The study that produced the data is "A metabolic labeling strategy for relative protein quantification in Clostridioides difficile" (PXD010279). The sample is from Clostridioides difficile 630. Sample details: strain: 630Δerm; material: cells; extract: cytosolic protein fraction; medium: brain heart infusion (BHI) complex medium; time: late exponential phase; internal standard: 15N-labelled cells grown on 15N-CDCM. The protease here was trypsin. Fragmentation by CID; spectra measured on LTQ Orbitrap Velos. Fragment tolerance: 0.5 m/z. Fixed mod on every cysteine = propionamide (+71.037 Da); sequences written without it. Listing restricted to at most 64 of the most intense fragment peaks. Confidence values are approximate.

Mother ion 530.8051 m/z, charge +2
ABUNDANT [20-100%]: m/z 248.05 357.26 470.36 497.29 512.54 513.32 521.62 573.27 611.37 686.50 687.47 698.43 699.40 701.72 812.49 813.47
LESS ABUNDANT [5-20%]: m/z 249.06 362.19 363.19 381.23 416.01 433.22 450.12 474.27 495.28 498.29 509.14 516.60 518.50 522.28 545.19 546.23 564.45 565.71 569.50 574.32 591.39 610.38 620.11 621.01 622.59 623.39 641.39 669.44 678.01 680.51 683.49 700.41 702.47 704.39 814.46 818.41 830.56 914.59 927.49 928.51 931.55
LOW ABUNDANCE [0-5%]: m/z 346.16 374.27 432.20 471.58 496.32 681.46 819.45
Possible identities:
  ETFNVIPLK - almost certain
Modifications: none; Elemental formula: C50H81N11O14; Calculated monoisotopic mass: 1059.5964 Da; Matched intensity: 34%; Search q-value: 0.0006; Source protein: Single-stranded-DNA-specific exonuclease RecJ (recJ, Q183I1); Residues: 749-757; Neutral mass: 1059.596 Da; Order not fixed by the main ion series: P7-K9
Identified fragments: [(357.26, "y(3)"), (470.36, "y(4)"), (474.27, "b(4)-H2O"), (521.62, "precursor-H2O(2+)"), (569.50, "y(5)"), (573.27, "b(5)-H2O"), (591.39, "b(5)"), (683.49, "y(6)"), (704.39, "b(6)"), (830.56, "y(7)"), (931.55, "y(8)")]